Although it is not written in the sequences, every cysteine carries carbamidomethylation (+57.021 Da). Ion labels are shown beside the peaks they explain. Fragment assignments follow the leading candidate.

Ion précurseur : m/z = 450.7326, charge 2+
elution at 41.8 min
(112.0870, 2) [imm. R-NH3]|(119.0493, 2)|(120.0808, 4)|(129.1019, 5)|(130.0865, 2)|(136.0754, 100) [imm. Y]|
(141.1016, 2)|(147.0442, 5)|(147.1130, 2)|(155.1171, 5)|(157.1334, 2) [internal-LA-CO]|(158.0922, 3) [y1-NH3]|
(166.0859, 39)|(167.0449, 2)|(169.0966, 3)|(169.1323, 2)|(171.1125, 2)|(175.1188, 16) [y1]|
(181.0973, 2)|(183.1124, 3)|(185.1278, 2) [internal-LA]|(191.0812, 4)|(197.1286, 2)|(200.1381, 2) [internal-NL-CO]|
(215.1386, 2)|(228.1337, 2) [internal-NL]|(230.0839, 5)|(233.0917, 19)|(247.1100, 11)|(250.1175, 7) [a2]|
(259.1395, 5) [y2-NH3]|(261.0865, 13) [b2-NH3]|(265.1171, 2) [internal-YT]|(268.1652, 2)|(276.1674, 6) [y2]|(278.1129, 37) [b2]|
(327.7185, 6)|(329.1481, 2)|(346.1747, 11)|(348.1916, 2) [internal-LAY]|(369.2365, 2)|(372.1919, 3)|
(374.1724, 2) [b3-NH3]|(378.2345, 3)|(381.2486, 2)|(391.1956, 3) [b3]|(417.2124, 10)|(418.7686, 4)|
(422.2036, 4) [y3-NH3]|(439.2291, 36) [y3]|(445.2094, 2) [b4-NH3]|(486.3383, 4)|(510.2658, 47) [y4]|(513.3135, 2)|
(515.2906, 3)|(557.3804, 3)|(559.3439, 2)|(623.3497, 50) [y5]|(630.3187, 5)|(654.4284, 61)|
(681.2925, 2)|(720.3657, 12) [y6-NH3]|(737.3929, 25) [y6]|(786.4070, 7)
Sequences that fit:
1. YNLAYTR - almost certain
Calculated mass: 899.4501 Da | Error: +0.6 ppm | Share of listed intensity explained: 60% | Bond coverage: 6 of 6 | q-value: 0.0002

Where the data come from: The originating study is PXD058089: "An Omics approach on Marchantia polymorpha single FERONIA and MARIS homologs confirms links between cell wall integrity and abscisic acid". Sample organism: Marchantia polymorpha. Sample details: run type: fraction series; material: thallus with rhizoids; pooled conditions: Tak-1, Tak-2, Mpfer-1, Mpmri-1; extract: strong cation exchange fractionation; fraction: SCX fraction 6. Digestion was done with trypsin. MS/MS on Q Exactive Plus, fragmentation by HCD.